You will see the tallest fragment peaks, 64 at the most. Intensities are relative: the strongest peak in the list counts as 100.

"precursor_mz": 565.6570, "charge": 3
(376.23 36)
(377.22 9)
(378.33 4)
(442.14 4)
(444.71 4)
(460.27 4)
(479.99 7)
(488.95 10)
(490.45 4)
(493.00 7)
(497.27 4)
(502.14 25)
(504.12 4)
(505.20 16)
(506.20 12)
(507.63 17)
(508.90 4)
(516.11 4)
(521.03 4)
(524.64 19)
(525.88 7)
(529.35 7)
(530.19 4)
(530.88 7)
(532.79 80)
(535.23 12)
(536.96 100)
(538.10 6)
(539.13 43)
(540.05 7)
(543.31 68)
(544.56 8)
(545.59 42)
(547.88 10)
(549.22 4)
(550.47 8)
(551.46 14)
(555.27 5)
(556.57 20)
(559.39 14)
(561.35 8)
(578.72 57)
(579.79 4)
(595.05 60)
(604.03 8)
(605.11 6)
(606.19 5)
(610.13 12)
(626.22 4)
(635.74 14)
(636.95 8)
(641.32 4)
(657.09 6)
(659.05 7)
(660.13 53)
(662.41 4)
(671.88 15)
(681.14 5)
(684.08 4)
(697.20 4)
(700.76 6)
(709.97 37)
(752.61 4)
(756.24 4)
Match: [TMT6plex]-LGDLSPAMAAYK[TMT6plex] 0.90
Molecular formula: C71[13C]8H129N15[15N]2O21S | Intensity explained: 30% | Bond coverage: 4 of 11 | Measured neutral mass: 1693.949 Da | Residues the ladder does not order: L1-M8
Marked peaks:
(376.23 36) <y1>
(377.22 9) <y1 M+1>
(378.33 4) <?>
(442.14 4) <?>
(444.71 4) <?>
(460.27 4) <?>
(479.99 7) <?>
(488.95 10) <?>
(490.45 4) <?>
(493.00 7) <?>
(497.27 4) <?>
(502.14 25) <?>
(504.12 4) <?>
(505.20 16) <?>
(506.20 12) <?>
(507.63 17) <b8²⁺>
(508.90 4) <?>
(516.11 4) <?>
(521.03 4) <?>
(524.64 19) <?>
(525.88 7) <?>
(529.35 7) <?>
(530.19 4) <?>
(530.88 7) <?>
(532.79 80) <?>
(535.23 12) <?>
(536.96 100) <?>
(538.10 6) <?>
(539.13 43) <y2>
(540.05 7) <y2 M+1>
(543.31 68) <b9²⁺>
(544.56 8) <?>
(545.59 42) <?>
(547.88 10) <?>
(549.22 4) <?>
(550.47 8) <?>
(551.46 14) <?>
(555.27 5) <?>
(556.57 20) <?>
(559.39 14) <?>
(561.35 8) <?>
(578.72 57) <b10²⁺>
(579.79 4) <?>
(595.05 60) <?>
(604.03 8) <?>
(605.11 6) <?>
(606.19 5) <?>
(610.13 12) <y3>
(626.22 4) <?>
(635.74 14) <?>
(636.95 8) <?>
(641.32 4) <?>
(657.09 6) <?>
(659.05 7) <?>
(660.13 53) <b11²⁺>
(662.41 4) <?>
(671.88 15) <?>
(681.14 5) <?>
(684.08 4) <?>
(697.20 4) <?>
(700.76 6) <?>
(709.97 37) <?>
(752.61 4) <?>
(756.24 4) <?>

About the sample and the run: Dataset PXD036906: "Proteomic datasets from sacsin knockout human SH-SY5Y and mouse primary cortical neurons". Species sampled: Mus musculus. Proteolysis: trypsin. Fragmentation | CID. Fragment m/z values are accurate only to about 0.5.